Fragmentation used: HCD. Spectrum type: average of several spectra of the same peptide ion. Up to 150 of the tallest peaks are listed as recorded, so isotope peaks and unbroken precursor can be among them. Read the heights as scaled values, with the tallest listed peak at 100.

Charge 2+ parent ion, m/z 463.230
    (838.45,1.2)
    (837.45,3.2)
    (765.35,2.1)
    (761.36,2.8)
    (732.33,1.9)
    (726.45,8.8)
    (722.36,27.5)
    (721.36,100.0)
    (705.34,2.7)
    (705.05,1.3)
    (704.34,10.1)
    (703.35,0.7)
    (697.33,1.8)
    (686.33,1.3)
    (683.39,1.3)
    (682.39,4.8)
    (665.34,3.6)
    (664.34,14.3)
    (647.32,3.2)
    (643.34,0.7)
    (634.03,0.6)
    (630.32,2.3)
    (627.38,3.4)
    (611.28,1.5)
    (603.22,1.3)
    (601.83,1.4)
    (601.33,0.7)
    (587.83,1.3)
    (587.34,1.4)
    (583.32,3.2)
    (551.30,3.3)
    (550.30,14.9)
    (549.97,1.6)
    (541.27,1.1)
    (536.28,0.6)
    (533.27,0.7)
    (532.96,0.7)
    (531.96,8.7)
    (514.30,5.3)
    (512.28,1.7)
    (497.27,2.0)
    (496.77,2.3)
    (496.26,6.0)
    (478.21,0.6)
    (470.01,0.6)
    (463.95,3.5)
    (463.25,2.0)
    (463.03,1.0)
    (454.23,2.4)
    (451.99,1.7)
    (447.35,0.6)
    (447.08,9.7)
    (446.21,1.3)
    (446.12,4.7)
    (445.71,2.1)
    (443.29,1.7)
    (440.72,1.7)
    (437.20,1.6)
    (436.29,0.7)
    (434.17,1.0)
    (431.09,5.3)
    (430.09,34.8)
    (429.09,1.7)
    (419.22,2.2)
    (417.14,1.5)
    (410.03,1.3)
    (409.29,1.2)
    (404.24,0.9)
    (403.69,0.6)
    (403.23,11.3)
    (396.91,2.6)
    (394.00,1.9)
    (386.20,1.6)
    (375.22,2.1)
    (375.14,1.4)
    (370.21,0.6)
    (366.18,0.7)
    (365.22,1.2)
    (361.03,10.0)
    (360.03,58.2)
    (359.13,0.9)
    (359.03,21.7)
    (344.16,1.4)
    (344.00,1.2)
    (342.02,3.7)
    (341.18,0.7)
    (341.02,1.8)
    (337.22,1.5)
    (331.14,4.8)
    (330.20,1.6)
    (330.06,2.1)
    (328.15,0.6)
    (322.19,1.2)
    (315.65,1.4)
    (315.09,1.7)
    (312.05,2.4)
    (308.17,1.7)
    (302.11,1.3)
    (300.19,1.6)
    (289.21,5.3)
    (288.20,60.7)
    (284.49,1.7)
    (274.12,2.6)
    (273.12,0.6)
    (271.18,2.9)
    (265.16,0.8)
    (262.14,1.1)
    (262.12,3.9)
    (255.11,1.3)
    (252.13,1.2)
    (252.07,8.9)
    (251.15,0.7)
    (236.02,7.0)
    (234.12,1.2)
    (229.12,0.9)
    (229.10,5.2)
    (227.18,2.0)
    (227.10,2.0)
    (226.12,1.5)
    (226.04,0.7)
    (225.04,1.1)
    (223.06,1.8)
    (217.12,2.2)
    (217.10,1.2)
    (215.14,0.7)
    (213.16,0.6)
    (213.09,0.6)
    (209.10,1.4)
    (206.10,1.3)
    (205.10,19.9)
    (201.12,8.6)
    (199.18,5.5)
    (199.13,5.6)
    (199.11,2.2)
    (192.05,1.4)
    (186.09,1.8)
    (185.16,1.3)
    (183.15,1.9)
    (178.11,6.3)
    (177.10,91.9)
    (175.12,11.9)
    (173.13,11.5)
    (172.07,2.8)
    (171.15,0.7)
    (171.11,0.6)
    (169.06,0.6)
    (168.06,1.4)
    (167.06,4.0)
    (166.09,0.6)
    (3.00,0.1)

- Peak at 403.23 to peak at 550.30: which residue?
  The gap comes to 147.07. The residue that fits is phenylalanine (F), residue mass 147.07.

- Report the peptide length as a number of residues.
  8 residues long.

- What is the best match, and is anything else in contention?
  GFGNFDLR 99%

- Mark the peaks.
  172.07 → int(GN)
175.12 → y1
177.10 → a2
178.11 → a2 isotope
201.12 → int(DL-CO)
205.10 → b2
206.10 → b2 isotope
229.12 → int(DL)
234.12 → a3
262.12 → b3
271.18 → y2-NH3
288.20 → y2
289.21 → y2 isotope
359.13 → b4-NH3
386.20 → y3-NH3
403.23 → y3
404.24 → y3 isotope
434.17 → int(GNFD)
454.23 → prec-H2O++
533.27 → y4-NH3
550.30 → y4
551.30 → y4 isotope
647.32 → y5-NH3
664.34 → y5
665.34 → y5 isotope
703.35 → y6-H2O
704.34 → y6-NH3
705.34 → y6-NH3 isotope
721.36 → y6
722.36 → y6 isotope

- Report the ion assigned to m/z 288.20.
  The peak at m/z 288.20 comes from y2, that is, the last 2 residues (LR), charge 1+.

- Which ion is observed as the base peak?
  m/z 721.36 is due to y6, that is, the last 6 residues (GNFDLR), charge 1+.

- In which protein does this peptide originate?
  Integration host factor subunit alpha (ihfA, P0A6X7), residues 48 to 55.

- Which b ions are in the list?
  b2 and b3.